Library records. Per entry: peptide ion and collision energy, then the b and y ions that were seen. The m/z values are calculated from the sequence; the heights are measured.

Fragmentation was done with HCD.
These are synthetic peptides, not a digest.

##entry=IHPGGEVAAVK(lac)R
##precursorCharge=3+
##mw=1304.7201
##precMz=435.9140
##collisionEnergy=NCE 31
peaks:
ion at 175.119, 66 = y1
ion at 237.655, 6 = y3^2+
ion at 251.150, 46 = b2
ion at 273.174, 19 = y4^2+
ion at 296.148, 8 = b6^2+
ion at 308.692, 7 = y5^2+
ion at 345.682, 1 = b7^2+
ion at 405.224, 2 = b4
ion at 462.246, 9 = b5
ion at 474.303, 66 = y3
ion at 479.769, 2 = y9^2+
ion at 528.296, 4 = y10^2+
ion at 545.341, 100 = y4
ion at 591.289, 57 = b6
ion at 616.378, 49 = y5
ion at 690.357, 41 = b7
ion at 715.446, 1 = y6
ion at 761.394, 14 = b8
ion at 832.431, 2 = b9
ion at 901.510, 1 = y8
ion at 958.532, 1 = y9

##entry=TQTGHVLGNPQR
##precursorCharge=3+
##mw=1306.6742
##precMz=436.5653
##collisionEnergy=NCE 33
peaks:
ion at 175.119, 78 = y1
ion at 200.619, 16 = y3^2+
ion at 230.114, 8 = b2
ion at 303.178, 13 = y2
ion at 400.230, 48 = y3
ion at 460.757, 17 = y8^2+
ion at 514.273, 8 = y4
ion at 539.791, 12 = y10^2+
ion at 571.295, 85 = y5
ion at 684.379, 100 = y6
ion at 783.447, 69 = y7

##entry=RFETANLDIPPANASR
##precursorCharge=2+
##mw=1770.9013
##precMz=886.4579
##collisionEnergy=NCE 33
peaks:
ion at 175.119, 23 = y1
ion at 433.219, 6 = b3
ion at 615.321, 6 = y6
ion at 712.374, 29 = y7
ion at 825.458, 83 = y8
ion at 832.431, 3 = b7
ion at 940.485, 6 = y9
ion at 947.458, 100 = b8
ion at 1053.569, 4 = y10
ion at 1060.542, 28 = b9
ion at 1167.612, 6 = y11
ion at 1339.696, 7 = y13
ion at 1615.807, 5 = y15

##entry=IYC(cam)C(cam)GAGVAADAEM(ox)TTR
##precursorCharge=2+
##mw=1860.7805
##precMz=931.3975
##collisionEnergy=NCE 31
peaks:
ion at 175.119, 15 = y1
ion at 276.167, 2 = y2
ion at 277.155, 36 = b2
ion at 377.214, 19 = y3
ion at 524.250, 13 = y4
ion at 653.292, 2 = y5
ion at 724.329, 21 = y6
ion at 839.356, 24 = y7
ion at 910.393, 58 = y8
ion at 981.431, 100 = y9
ion at 1080.499, 27 = y10
ion at 1137.521, 64 = y11
ion at 1208.558, 11 = y12
ion at 1265.579, 9 = y13

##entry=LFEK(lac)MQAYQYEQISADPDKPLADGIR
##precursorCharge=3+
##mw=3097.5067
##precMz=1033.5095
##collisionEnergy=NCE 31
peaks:
ion at 175.119, 24 = y1
ion at 261.160, 61 = b2
ion at 266.148, 2 = y5^2+
ion at 345.224, 95 = y3
ion at 361.183, 1 = b5^2+
ion at 390.202, 32 = b3
ion at 435.264, 7 = y8^2+
ion at 460.251, 9 = y4
ion at 531.289, 18 = y5
ion at 541.304, 32 = y10^2+
ion at 590.318, 77 = b4
ion at 598.817, 5 = y11^2+
ion at 634.336, 7 = y12^2+
ion at 644.373, 6 = y6
ion at 677.852, 17 = y13^2+
ion at 721.359, 19 = b5
ion at 734.394, 9 = y14^2+
ion at 741.425, 48 = y7
ion at 752.345, 2 = b11^2+
ion at 798.423, 12 = y15^2+
ion at 849.417, 9 = b6
ion at 862.944, 12 = y16^2+
ion at 869.520, 35 = y8
ion at 920.455, 17 = b7
ion at 944.476, 48 = y17^2+
ion at 951.951, 1 = b15^2+
ion at 984.547, 1 = y9
ion at 1008.505, 48 = y18^2+
ion at 1081.600, 91 = y10
ion at 1083.518, 8 = b8
ion at 1090.037, 65 = y19^2+
ion at 1115.504, 1 = b18^2+
ion at 1125.556, 83 = y20^2+
ion at 1179.552, 3 = b19^2+
ion at 1189.585, 76 = y21^2+
ion at 1196.627, 18 = y11
ion at 1211.577, 4 = b9
ion at 1255.105, 100 = y22^2+
ion at 1267.664, 12 = y12
ion at 1284.620, 1 = b21^2+
ion at 1320.139, 1 = b22^2+
ion at 1354.696, 40 = y13
ion at 1355.163, 27 = y23^2+
ion at 1419.684, 8 = y24^2+
ion at 1467.780, 9 = y14
ion at 1595.839, 7 = y15
ion at 1631.741, 1 = b12
ion at 1724.881, 4 = y16

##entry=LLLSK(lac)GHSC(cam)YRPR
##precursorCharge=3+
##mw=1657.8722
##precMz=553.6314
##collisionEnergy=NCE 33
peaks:
ion at 175.119, 11 = y1
ion at 227.175, 100 = b2
ion at 272.172, 22 = y2
ion at 314.207, 3 = b5^2+
ion at 340.259, 4 = b3
ion at 411.248, 3 = b7^2+
ion at 427.292, 2 = b4
ion at 428.273, 2 = y3
ion at 516.743, 21 = y8^2+
ion at 591.336, 4 = y4
ion at 1032.479, 2 = y8